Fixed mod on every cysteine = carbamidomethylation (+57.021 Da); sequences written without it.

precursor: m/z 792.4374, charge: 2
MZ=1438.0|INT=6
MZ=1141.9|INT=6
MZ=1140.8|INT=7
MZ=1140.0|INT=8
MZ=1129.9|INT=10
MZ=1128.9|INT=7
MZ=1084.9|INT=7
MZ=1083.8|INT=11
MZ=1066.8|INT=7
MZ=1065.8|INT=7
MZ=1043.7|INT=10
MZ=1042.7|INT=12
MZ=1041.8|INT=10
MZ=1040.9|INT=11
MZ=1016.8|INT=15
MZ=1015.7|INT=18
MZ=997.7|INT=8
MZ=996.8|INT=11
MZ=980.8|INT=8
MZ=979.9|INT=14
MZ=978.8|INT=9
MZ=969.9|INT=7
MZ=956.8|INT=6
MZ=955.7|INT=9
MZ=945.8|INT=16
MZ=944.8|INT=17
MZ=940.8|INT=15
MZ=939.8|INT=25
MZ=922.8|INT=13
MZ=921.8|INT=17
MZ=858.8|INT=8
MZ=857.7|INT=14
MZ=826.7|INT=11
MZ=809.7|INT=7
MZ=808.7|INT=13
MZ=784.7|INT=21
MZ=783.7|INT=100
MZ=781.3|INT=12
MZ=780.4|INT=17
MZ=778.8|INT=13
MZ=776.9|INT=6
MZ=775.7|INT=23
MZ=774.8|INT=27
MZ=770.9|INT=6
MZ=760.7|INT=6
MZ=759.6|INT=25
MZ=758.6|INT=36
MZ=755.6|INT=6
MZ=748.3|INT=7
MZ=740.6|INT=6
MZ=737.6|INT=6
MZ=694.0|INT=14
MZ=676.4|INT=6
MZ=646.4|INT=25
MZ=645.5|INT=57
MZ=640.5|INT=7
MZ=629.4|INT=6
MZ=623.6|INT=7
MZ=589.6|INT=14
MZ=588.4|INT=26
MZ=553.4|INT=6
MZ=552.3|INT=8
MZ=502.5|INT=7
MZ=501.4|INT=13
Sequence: QLDVLASVLGSPDAAK (high)
Modified residues: none; Monoisotopic mass: 1582.8566 Da; Precursor mass error: +2.3 ppm; Bonds covered: 8 of 15; Source protein: Inhibitor I9 domain-containing protein (SELMODRAFT_229512, D8T2H6); Residues: 33-48; Order not fixed by the main ion series: Q1-V4, P12-K16
Ions assigned: 501.4 is y5, 588.4 is y6, 623.6 is b6-NH3, 640.5 is b6, 645.5 is y7, 646.4 is y7 M+1, 740.6 is y8-H2O, 758.6 is y8, 783.7 is precursor-H2O++, 808.7 is b8-H2O, 826.7 is b8, 857.7 is y9, 858.8 is y9 M+1, 939.8 is b9, 940.8 is b9 M+1, 944.8 is y10, 996.8 is b10, 1015.7 is y11, 1016.8 is y11 M+1, 1065.8 is b11-H2O, 1083.8 is b11, 1084.9 is b11 M+1, 1128.9 is y12

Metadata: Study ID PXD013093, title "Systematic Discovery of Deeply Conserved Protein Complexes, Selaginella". Material from Selaginella moellendorffii was analysed. The sample: run type: fraction series; material: green tissue; extract: native protein extract, size exclusion chromatography; fraction: SEC fraction 30. Enzymatic digestion was performed using trypsin. The peptides were measured on Orbitrap Fusion Lumos. Expect fragment mass errors of up to 0.5 m/z.